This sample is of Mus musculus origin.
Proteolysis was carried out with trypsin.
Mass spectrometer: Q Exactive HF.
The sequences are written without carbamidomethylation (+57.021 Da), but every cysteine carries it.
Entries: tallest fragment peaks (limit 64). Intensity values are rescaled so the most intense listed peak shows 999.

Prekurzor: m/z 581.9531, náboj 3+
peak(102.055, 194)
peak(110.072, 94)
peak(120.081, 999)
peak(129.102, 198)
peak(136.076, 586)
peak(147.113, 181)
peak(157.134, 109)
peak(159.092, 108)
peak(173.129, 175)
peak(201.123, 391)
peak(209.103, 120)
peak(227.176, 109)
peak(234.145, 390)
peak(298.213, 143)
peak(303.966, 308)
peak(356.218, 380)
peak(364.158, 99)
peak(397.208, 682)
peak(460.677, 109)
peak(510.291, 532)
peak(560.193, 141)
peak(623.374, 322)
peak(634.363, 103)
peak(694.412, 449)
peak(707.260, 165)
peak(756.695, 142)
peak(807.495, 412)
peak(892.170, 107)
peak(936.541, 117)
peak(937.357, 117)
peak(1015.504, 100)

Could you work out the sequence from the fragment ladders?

The precursor at m/z 581.9531, charge 3+, has a neutral mass of 1742.837 Da.

From the C-terminus, the y series, with water plus one proton (19.018) as its origin:
y1 147.113: +128.095 = K
y2 234.145: +87.032 = S
y3 397.208: +163.063 = Y
y4 510.291: +113.083 = L/I
y5 623.374: +113.083 = L/I
y6 694.412: +71.038 = A
y7 807.495: +113.083 = L/I
y8 936.541: +129.046 = E
From the last y ion up to MH+: 807.30 = an unread stretch

b ions read from the N-terminal end; the starting point is a proton (1.007):
b2 209.103: +208.096 = possibly A + H (order not shown)
b? 560.193: +351.090 = an unread stretch
b? 707.260: +147.067 = F
b? 937.357: +230.097 = possibly E + T, or M + V (order not shown)

The complement of y 936.541 lies 101.05 from b 707.260: T

These steps get as far as <gap 208.096><gap 351.090>FTELALLYSK, leaving the gaps open. Any L could be I.

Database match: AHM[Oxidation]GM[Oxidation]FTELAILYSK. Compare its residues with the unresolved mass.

AH accounts for the 208.096 gap (calc. 208.096).
M[Oxidation]GM[Oxidation] accounts for the 351.090 gap (calc. 351.092).
Calculated mass 1742.837 Da; observed 1742.837 Da.

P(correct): 99%
Assignments: {"immonium E": 102.06, "immonium H": 110.07, "immonium F": 120.08, "y1-H2O": 129.10, "immonium Y": 136.08, "y1": 147.11, "b2": 209.10, "internal IL": 227.18, "y2": 234.15, "internal LAI": 298.21, "y3": 397.21, "y4": 510.29, "b5": 560.19, "y5": 623.37, "y6": 694.41, "b6": 707.26, "y7": 807.50, "y8": 936.54, "b8": 937.36}